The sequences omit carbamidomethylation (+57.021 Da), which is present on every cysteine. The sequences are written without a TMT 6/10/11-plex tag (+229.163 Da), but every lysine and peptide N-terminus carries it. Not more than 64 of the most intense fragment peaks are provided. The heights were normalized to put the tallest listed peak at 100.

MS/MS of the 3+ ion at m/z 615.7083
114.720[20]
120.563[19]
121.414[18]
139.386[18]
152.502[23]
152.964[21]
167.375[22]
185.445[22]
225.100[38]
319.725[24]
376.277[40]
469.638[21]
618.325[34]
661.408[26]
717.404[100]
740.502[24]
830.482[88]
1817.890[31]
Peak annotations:
y1 +K 376.28
y4 +VAD 661.41
b4 618.33
b5 +V 717.40
b6 +L 830.48
Sequence: TSEAVLLQLVADK
Match confidence: 0.90
Chemical formula: C77[13C]8H147N17[15N]2O25; Calculated mass: 1844.1025 Da; Matched intensity: 49%; Backbone bonds with an ion: 5 of 12; Taxon: Homo sapiens; Neutral mass: 1844.103 Da; Order not fixed by the main ion series: T1-A4, L7-L9, V10-D12

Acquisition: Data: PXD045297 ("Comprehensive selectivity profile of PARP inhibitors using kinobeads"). The analysed material came from Homo sapiens. Cleaved with trypsin.